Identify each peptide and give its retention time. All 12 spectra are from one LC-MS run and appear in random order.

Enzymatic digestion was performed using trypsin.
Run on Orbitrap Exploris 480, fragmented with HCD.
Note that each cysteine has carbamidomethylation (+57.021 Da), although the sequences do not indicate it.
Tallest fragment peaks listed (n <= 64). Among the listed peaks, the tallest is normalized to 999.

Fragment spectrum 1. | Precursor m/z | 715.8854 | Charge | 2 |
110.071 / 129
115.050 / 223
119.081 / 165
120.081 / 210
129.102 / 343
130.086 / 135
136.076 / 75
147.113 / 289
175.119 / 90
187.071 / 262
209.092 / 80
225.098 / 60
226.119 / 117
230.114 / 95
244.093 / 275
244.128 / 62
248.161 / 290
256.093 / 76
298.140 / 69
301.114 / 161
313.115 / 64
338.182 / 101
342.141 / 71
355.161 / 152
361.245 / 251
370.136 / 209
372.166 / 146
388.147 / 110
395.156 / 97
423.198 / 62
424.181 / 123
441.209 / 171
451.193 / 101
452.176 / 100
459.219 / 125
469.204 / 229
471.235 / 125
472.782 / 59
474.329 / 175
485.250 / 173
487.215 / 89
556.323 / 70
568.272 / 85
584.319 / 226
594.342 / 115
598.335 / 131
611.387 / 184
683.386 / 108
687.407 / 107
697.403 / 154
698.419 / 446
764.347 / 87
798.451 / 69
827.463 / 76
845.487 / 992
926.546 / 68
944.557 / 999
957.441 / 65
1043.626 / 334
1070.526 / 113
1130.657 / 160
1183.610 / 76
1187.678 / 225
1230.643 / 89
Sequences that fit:
* GGEGSVVFSHILTK (confidence 99%)
Fragment ions:
110.07 imm H
115.05 b2
120.08 imm F
129.10 y1-H2O
130.09 y1-NH3
147.11 y1
187.07 int. GE
225.10 int. SH
226.12 int. GSV-H2O
244.09 b3
244.13 int. GSV
248.16 y2
301.11 b4
338.18 int. SHI
361.25 y3
370.14 b5-H2O
372.17 int. FSH
388.15 b5
459.22 a6
469.20 b6-H2O
471.24 int. VFSH
472.78 y8^2
474.33 y4
485.25 int. FSHI
487.22 b6
568.27 b7-H2O
594.34 y11^2
611.39 y5
698.42 y6
845.49 y7
926.55 y8-H2O
944.56 y8
957.44 b10
1043.63 y9
1070.53 b11
1130.66 y10
1183.61 b12
1187.68 y11
Eluted at 57.9 min

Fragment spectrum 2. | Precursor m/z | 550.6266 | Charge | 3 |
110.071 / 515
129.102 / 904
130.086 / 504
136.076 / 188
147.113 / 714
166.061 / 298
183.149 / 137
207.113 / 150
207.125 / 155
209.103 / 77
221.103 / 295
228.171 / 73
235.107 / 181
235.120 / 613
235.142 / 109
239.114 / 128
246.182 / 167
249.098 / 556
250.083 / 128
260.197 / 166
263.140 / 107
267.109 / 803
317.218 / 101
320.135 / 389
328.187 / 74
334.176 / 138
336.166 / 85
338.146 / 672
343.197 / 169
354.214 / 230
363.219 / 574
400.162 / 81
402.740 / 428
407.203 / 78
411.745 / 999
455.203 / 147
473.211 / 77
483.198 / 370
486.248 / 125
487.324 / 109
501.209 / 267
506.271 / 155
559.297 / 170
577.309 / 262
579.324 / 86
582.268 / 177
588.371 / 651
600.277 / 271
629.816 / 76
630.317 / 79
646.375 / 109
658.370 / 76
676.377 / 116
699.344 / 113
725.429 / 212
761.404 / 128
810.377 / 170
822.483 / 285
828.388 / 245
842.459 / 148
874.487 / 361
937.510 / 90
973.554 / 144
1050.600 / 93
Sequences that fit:
* EHAYVLDPHTAVAVK (confidence 99%)
Fragment ions:
110.07 imm H
129.10 y1-H2O
130.09 y1-NH3
136.08 imm Y
147.11 y1
207.11 int. AY-CO
207.13 int. PH-CO
209.10 int. HA
228.17 y2-H2O
235.11 int. AY
235.12 int. PH
235.14 int. YV-CO
239.11 a2
246.18 y2
249.10 b2-H2O
263.14 int. YV
267.11 b2
317.22 y3
320.14 b3-H2O
328.19 int. VLD
334.18 int. AYV
336.17 int. PHT
338.15 b3
343.20 int. TAVA
354.21 y7-H2O^2
363.22 y7^2
402.74 y8-H2O^2
407.20 int. PHTA
411.75 y8^2
473.21 a4
483.20 b4-H2O
487.32 y5
501.21 b4
506.27 int. PHTAV
577.31 int. PHTAVA
588.37 y6
600.28 b5
725.43 y7
810.38 b7-H2O
822.48 y8
828.39 b7
937.51 y9
1050.60 y10
Eluted at 50.4 min

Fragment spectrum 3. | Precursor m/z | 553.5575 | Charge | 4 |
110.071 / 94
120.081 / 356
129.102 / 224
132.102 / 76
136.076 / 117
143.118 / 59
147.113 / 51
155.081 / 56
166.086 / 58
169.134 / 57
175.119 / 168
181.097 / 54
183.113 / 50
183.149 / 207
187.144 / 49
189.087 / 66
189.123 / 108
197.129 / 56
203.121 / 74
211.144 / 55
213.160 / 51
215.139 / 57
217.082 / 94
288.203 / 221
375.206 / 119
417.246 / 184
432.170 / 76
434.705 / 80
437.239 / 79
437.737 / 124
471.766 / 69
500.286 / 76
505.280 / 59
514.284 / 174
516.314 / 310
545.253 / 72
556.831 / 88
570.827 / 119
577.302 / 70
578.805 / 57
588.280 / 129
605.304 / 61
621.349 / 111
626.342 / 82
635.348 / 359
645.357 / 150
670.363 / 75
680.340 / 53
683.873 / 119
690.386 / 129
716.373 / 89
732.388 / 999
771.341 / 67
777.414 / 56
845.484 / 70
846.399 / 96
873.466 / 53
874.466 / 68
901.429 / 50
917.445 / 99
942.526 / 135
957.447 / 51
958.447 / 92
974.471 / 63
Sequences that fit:
* KGAEMAKPTLLEPISEVEIR (confidence 99%)
Fragment ions:
120.08 b3-H2O^2
175.12 y1
183.15 int. PI-CO
187.14 int. TL-CO
189.09 int. SE-CO
197.13 int. TL-H2O
211.14 int. PI
215.14 int. TL
217.08 int. SE
288.20 y2
417.25 y3
471.77 y8^2
505.28 b10-H2O^2
514.28 b10^2
516.31 y4
570.83 b11^2
588.28 b6
626.34 b12-H2O^2
635.35 b12^2
645.36 y5
683.87 b13^2
716.37 b7
732.39 y6
942.53 y8
Eluted at 60.5 min

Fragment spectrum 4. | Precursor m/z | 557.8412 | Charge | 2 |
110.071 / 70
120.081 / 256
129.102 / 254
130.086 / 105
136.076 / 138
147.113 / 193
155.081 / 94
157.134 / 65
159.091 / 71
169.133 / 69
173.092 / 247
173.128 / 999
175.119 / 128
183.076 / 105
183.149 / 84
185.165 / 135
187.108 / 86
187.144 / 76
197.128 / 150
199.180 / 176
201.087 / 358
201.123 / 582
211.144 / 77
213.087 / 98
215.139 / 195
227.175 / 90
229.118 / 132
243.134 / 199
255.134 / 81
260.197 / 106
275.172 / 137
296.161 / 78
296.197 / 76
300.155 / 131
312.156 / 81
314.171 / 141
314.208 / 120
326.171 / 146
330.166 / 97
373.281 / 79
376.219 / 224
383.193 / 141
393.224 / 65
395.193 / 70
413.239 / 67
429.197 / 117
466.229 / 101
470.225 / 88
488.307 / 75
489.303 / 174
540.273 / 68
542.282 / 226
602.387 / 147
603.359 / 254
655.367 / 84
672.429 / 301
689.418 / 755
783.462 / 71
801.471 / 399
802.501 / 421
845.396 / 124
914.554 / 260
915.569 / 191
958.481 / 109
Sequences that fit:
* SLIELADIIK (confidence 99%)
Fragment ions:
129.10 y1-H2O
130.09 y1-NH3
147.11 y1
173.13 a2
201.12 b2
260.20 y2
296.20 b3-H2O
300.16 int. LAD
314.21 b3
373.28 y3
413.24 int. LADI
429.20 int. ELAD
488.31 y4
672.43 y6
783.46 y7-H2O
801.47 y7
914.55 y8
Likely also present: EALLSLLTGAK, charge 2, m/z 558.34; its peaks: b2 201.09, y3 275.17, b3 314.17, y4 376.22, y5 489.30, y6 602.39, y7 689.42, y8 802.50
Eluted at 72.2 min

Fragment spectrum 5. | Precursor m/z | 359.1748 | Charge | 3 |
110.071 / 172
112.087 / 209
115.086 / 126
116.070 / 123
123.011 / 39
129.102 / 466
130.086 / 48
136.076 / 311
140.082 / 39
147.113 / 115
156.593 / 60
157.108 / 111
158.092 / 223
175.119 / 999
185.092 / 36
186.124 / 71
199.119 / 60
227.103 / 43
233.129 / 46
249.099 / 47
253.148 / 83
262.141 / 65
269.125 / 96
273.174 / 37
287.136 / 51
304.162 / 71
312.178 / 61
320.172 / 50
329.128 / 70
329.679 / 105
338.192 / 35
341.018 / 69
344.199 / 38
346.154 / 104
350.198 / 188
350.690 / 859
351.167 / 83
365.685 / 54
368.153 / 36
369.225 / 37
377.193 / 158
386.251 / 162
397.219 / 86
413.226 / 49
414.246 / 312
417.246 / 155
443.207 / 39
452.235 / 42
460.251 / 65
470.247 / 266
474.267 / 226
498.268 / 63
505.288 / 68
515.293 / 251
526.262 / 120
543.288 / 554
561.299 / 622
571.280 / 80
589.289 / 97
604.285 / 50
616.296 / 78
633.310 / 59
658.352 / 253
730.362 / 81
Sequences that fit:
* KGCPYGTHR (confidence 99%)
Fragment ions:
110.07 imm H
112.09 imm R-NH3
136.08 imm Y
156.59 y2^2
157.11 y1-H2O
158.09 y1-NH3
175.12 y1
186.12 b2
312.18 y2
329.13 b3-NH3
346.15 b3
365.69 y6^2
413.23 y3
443.21 b4
452.24 y4-H2O
470.25 y4
633.31 y5
730.36 y6
Eluted at 26.7 min

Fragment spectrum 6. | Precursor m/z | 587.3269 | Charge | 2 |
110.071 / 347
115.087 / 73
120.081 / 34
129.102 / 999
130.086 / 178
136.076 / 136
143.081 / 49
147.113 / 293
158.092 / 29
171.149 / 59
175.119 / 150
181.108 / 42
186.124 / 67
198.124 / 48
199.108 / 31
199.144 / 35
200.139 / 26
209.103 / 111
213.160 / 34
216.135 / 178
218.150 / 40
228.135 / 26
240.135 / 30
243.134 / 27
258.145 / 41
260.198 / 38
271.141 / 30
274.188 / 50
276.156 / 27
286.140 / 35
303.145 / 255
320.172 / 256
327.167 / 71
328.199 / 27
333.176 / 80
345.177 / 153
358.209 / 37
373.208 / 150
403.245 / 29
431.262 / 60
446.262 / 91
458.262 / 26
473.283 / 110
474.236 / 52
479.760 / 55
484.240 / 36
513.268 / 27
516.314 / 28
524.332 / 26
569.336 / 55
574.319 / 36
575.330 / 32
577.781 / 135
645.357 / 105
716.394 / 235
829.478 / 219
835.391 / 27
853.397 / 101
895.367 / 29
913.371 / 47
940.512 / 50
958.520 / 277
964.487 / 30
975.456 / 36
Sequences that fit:
* SKEIAAQIGEK (confidence 99%)
Fragment ions:
129.10 y1-H2O
130.09 y1-NH3
147.11 y1
198.12 b2-H2O
199.11 b2-NH3
216.14 b2
258.15 y2-H2O
271.14 int. AAQ
276.16 y2
327.17 b3-H2O
333.18 y3
345.18 b3
446.26 y4
458.26 b4
479.76 y9^2
574.32 y5
645.36 y6
716.39 y7
829.48 y8
940.51 y9-H2O
958.52 y9
Eluted at 38.9 min

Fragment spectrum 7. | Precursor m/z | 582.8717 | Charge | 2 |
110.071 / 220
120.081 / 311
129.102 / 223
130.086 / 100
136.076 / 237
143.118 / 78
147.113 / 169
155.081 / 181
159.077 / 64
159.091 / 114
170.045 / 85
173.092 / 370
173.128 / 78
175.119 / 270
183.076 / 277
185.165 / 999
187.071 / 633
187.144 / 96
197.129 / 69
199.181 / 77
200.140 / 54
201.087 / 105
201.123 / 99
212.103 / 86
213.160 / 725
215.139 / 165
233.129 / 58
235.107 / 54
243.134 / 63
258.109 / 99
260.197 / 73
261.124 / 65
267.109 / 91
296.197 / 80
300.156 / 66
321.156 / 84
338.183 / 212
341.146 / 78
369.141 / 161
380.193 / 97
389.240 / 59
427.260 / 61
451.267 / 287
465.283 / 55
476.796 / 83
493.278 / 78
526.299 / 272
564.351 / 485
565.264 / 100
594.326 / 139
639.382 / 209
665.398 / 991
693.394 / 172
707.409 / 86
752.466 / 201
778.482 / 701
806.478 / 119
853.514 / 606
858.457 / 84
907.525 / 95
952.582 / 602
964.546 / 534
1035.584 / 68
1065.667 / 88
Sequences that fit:
* VLVTLLHELK (confidence 99%)
Fragment ions:
110.07 imm H
129.10 y1-H2O
130.09 y1-NH3
147.11 y1
185.17 a2
213.16 b2
260.20 y2
380.19 int. LHE
389.24 y3
427.26 y7^2
465.28 int. TLLH
476.80 y8^2
493.28 int. LLHE
526.30 y4
639.38 y5
752.47 y6
853.51 y7
952.58 y8
1065.67 y9
Likely also present: EAGELTLLYR, charge 2, m/z 582.82; its peaks: y1 175.12, b2 201.09, b3 258.11, y2 338.18, y3 451.27, y4 564.35, y5 665.40, y6 778.48, y7 907.53, y8 964.55, y9 1035.58
Eluted at 60.7 min

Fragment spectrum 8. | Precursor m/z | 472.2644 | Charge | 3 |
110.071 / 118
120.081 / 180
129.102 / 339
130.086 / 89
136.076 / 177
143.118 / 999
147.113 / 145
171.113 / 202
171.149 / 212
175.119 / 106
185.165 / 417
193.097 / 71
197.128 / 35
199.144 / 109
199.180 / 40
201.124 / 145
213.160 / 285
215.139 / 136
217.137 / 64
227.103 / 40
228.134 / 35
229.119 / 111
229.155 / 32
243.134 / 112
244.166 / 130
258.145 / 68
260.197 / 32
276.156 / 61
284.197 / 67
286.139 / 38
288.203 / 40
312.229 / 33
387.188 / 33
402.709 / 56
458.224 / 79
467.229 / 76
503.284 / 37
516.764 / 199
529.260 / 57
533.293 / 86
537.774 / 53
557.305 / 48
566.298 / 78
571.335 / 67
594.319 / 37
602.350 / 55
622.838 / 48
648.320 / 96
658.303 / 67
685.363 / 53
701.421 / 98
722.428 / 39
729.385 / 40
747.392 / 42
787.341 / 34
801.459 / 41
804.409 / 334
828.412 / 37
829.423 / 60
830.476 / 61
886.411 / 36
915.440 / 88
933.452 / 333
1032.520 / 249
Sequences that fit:
* GILVVEGVDKEEK (confidence 99%)
Fragment ions:
129.10 y1-H2O
130.09 y1-NH3
143.12 a2
147.11 y1
171.11 b2
171.15 int. VV-CO
185.17 int. LV-CO
199.14 int. VV
201.12 int. VE-CO
213.16 int. LV
229.12 int. VE
258.15 y2-H2O
276.16 y2
284.20 b3
286.14 int. VEG
312.23 int. LVV
387.19 y3-H2O
402.71 y7^2
458.22 y8-H2O^2
467.23 y8^2
516.76 y9^2
533.29 y4
566.30 y10^2
622.84 y11^2
648.32 y5
747.39 y6
804.41 y7
915.44 y8-H2O
933.45 y8
1032.52 y9
Eluted at 51.9 min

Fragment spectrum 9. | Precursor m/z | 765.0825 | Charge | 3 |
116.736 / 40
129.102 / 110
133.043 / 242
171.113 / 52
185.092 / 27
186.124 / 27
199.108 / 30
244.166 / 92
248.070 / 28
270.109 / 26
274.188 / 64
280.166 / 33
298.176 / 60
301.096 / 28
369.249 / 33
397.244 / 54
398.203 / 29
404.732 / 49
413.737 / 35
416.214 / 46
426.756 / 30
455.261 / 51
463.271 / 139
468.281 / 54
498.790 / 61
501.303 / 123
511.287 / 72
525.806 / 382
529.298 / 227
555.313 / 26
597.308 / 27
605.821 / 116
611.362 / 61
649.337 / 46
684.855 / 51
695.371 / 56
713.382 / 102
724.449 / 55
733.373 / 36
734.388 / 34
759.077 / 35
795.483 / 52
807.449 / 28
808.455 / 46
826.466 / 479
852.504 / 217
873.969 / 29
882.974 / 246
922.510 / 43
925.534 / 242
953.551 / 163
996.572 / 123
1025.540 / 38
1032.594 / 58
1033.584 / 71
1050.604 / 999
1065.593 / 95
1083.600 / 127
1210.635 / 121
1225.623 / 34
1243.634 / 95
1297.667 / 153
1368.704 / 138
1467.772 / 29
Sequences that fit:
* KGTEIPSLVASCPTGAIRPNPK (confidence 99%)
Fragment ions:
129.10 y1-H2O
133.04 imm C(cam)
171.11 int. VA
185.09 int. PS
186.12 b2
199.11 int. PT
244.17 y2
248.07 int. SC
280.17 int. IPS-H2O
298.18 int. IPS
397.24 int. PSLV
398.20 b4-H2O
404.73 b8-H2O^2
413.74 b8^2
416.21 b4
426.76 y8^2
455.26 y4
463.27 b9^2
468.28 int. PSLVA
498.79 b10^2
501.30 a5
511.29 b5-H2O
525.81 y10^2
529.30 b5
555.31 int. PSLVAS
597.31 y11-NH3^2
605.82 y11^2
611.36 y5
649.34 y12^2
684.86 y13^2
695.37 b7-H2O
713.38 b7
724.45 y6
734.39 y14^2
759.08 precursor-H2O^3
795.48 y7
808.46 b8-H2O
826.47 b8
852.50 y8
873.97 y17-H2O^2
882.97 y17^2
925.53 b9
953.55 y9
996.57 b10
1025.54 b20^2
1032.59 y10-H2O
1033.58 y10-NH3
1050.60 y10
1065.59 b11-H2O
1083.60 b11
1210.64 y11
1225.62 b12-H2O
1243.63 b12
1297.67 y12
1368.70 y13
1467.77 y14
Eluted at 54.0 min

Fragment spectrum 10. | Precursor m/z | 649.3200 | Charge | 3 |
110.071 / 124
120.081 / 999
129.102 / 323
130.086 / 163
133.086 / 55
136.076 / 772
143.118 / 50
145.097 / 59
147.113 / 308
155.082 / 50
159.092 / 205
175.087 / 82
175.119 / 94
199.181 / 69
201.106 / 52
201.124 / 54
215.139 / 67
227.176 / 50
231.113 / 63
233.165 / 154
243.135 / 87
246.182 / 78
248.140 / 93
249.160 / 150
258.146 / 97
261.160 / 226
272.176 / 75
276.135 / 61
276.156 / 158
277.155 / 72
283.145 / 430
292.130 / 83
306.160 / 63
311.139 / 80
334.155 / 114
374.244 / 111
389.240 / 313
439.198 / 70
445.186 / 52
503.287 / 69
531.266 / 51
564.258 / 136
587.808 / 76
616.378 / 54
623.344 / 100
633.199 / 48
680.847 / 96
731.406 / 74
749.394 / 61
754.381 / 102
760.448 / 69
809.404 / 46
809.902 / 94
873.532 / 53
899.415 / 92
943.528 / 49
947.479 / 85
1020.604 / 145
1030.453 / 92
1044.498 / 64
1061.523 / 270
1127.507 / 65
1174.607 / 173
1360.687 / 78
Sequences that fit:
* FYQFWINTDDRDVVK (confidence 99%)
Fragment ions:
120.08 imm F
129.10 y1-H2O
130.09 y1-NH3
136.08 imm Y
147.11 y1
159.09 imm W
246.18 y2
248.14 int. QF-CO
276.14 int. QF
283.15 a2
292.13 int. YQ
306.16 int. FW-CO
311.14 b2
334.16 int. FW
439.20 b3
531.27 y9^2
587.81 y10^2
616.38 y5
680.85 y11^2
731.41 y6
754.38 y12^2
809.40 y13-H2O^2
809.90 y13-NH3^2
947.48 y8
1044.50 y9-NH3
1061.52 y9
1174.61 y10
1360.69 y11
Eluted at 64.2 min

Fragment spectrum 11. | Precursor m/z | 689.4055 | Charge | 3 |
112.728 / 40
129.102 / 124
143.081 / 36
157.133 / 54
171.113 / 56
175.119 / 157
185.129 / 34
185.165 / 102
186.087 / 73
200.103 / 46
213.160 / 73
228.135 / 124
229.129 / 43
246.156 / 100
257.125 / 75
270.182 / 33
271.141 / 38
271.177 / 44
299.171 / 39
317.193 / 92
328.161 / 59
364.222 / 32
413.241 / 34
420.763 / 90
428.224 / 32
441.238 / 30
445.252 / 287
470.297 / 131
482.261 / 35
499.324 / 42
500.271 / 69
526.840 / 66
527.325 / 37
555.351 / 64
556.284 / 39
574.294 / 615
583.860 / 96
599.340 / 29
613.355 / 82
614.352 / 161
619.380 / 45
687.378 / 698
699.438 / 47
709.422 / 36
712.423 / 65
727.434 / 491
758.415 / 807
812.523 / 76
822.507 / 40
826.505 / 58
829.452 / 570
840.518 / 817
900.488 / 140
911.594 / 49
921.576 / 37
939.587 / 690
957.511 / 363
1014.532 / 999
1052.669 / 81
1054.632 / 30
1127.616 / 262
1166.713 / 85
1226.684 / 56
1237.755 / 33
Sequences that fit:
* KVSLADLIVLGGAAAIEQAAR (confidence 99%)
Fragment ions:
143.08 int. AA
157.13 int. LA-CO
171.11 int. LG
175.12 y1
185.13 int. LA
185.17 int. IV-CO
186.09 int. GGA
200.10 int. QA
213.16 int. IV
228.14 int. LGG
229.13 y2-NH3
246.16 y2
257.13 int. GGAA
270.18 int. VLG
271.14 int. QAA
299.17 int. LGGA
317.19 y3
364.22 b7^2
413.24 int. LADL
420.76 b8^2
428.22 y4-NH3
445.25 y4
470.30 b9^2
499.32 b5
526.84 b10^2
555.35 b11^2
556.28 y5-H2O
574.29 y5
583.86 b12^2
614.35 b6
619.38 b13^2
687.38 y6
699.44 a7
709.42 b7-H2O
727.43 b7
758.42 y7
812.52 a8
822.51 b8-H2O
829.45 y8
840.52 b8
900.49 y9
911.59 a9
921.58 b9-H2O
939.59 b9
957.51 y10
1014.53 y11
1052.67 b10
1127.62 y12
1166.71 b12
1226.68 y13
1237.76 b13
Eluted at 76.3 min

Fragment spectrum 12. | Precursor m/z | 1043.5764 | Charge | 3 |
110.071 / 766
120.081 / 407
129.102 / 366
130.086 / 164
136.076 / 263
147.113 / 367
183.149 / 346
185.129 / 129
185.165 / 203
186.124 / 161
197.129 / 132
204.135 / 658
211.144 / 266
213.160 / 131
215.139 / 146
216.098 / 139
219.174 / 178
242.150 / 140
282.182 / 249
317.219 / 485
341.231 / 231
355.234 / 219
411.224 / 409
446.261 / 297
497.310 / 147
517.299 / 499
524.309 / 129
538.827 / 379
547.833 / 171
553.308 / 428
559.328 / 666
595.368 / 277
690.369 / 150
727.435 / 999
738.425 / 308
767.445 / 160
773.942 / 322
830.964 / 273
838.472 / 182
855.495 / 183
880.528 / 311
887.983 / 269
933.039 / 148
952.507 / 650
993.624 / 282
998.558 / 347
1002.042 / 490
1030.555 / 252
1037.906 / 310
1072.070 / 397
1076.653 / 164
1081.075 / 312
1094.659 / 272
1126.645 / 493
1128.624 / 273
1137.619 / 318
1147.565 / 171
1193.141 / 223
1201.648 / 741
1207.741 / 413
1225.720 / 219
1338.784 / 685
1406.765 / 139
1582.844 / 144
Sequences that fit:
* AIRPDTILITIMHANNEVGTIQPIAEIGK (confidence 99%)
Fragment ions:
110.07 imm H
129.10 y1-H2O
130.09 y1-NH3
147.11 y1
183.15 int. PI-CO
185.13 b2
186.12 y2-H2O
197.13 int. TI-H2O
204.14 y2
211.14 int. PI
215.14 int. TI
242.15 int. IQ
282.18 int. PIA
317.22 y3
341.23 b3
411.22 int. PIAE
446.26 y4
497.31 b9^2
517.30 y5
524.31 int. PIAEI
538.83 b10-H2O^2
547.83 b10^2
553.31 b5
595.37 b11-H2O^2
727.44 y7
738.43 b13^2
767.45 b7
773.94 b14^2
830.96 b15^2
838.47 y8-NH3
855.50 y8
880.53 b8
887.98 b16^2
952.51 b17^2
1002.04 b18^2
1030.56 b19^2
1037.91 precursor-NH3^3
1072.07 b20-H2O^2
1076.65 b10-H2O
1081.08 b20^2
1094.66 b10
1126.65 y11
1128.62 b21-H2O^2
1137.62 b21^2
1193.14 b22-NH3^2
1201.65 b22^2
1207.74 b11
1225.72 y12
1338.78 b12
1406.77 b26^2
1582.84 y15
Eluted at 74.1 min